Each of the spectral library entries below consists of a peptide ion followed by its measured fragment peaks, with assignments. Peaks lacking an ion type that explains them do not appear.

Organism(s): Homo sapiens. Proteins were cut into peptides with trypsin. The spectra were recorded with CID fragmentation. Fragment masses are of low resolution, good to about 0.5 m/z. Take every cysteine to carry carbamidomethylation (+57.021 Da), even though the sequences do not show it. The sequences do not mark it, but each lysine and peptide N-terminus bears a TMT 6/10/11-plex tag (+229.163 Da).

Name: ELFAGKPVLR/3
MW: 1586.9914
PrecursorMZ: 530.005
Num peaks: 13
175.12 114 y1
331.26 52 a1
359.23 123 b1
449.95 104 y6++
467.39 97 y4-NH3
472.38 106 b2
484.36 158 y4
553.01 999 b6++
559.02 201 y8++
615.59 374 y9++
619.42 97 b3
651.09 720 b8++
707.60 804 b9++
Confidence: 99%

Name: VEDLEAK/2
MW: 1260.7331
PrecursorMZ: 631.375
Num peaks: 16
301.16 123 a1
329.22 129 b1
376.29 287 y1
447.29 399 y2
458.29 176 b2
573.28 999 b3
574.26 215 b3 iso1
576.35 123 y3
622.36 185 parent-H2O++
686.49 177 b4
689.41 920 y4
690.37 268 y4 iso1
804.44 167 y5
815.43 356 b5
886.47 143 b6
933.48 266 y6
Confidence: 99%